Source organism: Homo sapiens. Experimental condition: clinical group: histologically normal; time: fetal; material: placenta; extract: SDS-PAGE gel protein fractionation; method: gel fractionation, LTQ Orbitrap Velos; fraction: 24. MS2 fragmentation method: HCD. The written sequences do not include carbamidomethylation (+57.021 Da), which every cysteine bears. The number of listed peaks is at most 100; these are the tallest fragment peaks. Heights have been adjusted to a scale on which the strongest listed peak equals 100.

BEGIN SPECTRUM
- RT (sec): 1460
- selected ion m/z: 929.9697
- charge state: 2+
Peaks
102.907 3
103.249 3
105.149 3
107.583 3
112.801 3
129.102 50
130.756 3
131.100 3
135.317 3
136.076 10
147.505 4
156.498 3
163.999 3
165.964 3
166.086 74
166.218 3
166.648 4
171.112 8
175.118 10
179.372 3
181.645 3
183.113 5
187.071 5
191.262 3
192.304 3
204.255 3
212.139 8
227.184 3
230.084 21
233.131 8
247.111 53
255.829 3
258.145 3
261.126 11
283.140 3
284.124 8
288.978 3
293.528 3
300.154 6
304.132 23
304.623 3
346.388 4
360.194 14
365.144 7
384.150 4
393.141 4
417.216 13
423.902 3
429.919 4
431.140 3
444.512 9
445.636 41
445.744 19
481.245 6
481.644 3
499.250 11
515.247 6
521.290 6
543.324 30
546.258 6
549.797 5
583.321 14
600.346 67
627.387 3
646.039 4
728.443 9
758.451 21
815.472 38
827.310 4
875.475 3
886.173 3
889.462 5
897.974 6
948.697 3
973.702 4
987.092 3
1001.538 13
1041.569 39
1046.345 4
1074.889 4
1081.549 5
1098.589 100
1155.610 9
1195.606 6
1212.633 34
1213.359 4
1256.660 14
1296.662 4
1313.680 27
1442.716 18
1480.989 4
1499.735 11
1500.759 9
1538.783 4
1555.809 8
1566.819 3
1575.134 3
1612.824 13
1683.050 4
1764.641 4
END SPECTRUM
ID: VM(ox)LGETNPADSKPGTIRG
Probability: 0.99
Other possibilities: none
Theoretical neutral mass: 1857.9255 Da
Mass error: -0.3 ppm
Observed mass: 1857.925 Da
Stretches of unproven order: V1-M2, A9-D10, P13-G18
Explained peaks:
600.346  y6
728.443  y7
815.472  y8
1001.538  y10
1098.589  y11
549.797  y11^2
1212.633  y12
1313.680  y13
1442.716  y14
1499.735  y15
1612.824  y16
247.111  b2
360.194  b3
417.216  b4
546.258  b5
583.321  y6-NH3
1195.606  y12-NH3
1296.662  y13-NH3
183.113  b2-CH4SO
897.974  p-CH4SO^2
171.112  int LG
187.071  int GE
233.131  int M(ox)L-CO
261.126  int M(ox)L
283.140  int NPA
284.124  int PAD
300.154  int LGE
499.250  int PADSK